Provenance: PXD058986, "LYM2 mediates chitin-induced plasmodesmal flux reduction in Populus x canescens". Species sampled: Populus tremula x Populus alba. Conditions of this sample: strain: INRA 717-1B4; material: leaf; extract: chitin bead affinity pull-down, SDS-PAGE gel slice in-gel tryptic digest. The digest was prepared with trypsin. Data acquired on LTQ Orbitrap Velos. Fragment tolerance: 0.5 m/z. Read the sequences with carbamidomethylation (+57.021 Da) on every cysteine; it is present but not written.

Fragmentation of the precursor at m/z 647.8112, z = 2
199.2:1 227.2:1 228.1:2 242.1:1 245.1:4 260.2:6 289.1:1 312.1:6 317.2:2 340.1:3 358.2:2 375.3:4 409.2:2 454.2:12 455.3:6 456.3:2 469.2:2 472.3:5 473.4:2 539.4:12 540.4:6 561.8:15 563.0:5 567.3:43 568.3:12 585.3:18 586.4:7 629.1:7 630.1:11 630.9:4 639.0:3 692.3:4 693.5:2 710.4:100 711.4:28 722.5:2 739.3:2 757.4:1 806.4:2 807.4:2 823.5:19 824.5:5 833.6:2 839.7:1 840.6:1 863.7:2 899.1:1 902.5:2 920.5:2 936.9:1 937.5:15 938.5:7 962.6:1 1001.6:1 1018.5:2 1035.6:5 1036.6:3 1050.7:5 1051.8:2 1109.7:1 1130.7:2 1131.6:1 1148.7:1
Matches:
#1 EDININ[+0.9840]GYDIK (85%)
#2 anything else (15%)
Modified residues: deamidation on N6
Chemical formula: C56H87N13O22
Precursor error: -0.8 ppm
Backbone bonds with an ion: 7 of 10
Observed mass: 1293.608 Da
Order taken from the database: E1-D2, N6-G7, I10-K11
Explained peaks:
199.2 1 ?
227.2 1 ?
228.1 2 ?
242.1 1 ?
245.1 4 b2
260.2 6 y2
289.1 1 ?
312.1 6 ?
317.2 2 ?
340.1 3 b3-H2O
358.2 2 ?
375.3 4 y3
409.2 2 ?
454.2 12 b4-H2O
455.3 6 ?
456.3 2 ?
469.2 2 ?
472.3 5 b4
473.4 2 ?
539.4 12 ?
540.4 6 ?
561.8 15 ?
563.0 5 ?
567.3 43 b5-H2O
568.3 12 ?
585.3 18 b5
586.4 7 b5 isotope
629.1 7 ?
630.1 11 ?
630.9 4 ?
639.0 3 p-H2O 2+
692.3 4 y6-H2O
693.5 2 y6-H2O isotope
710.4 100 y6
711.4 28 y6 isotope
722.5 2 ?
739.3 2 ?
757.4 1 b7
806.4 2 ?
807.4 2 ?
823.5 19 y7
824.5 5 y7 isotope
833.6 2 ?
839.7 1 ?
840.6 1 ?
863.7 2 ?
899.1 1 ?
902.5 2 ?
920.5 2 ?
936.9 1 ?
937.5 15 y8
938.5 7 y8 isotope
962.6 1 ?
1001.6 1 ?
1018.5 2 ?
1035.6 5 b9
1036.6 3 b9 isotope
1050.7 5 y9
1051.8 2 y9 isotope
1109.7 1 ?
1130.7 2 b10-H2O
1131.6 1 ?
1148.7 1 ?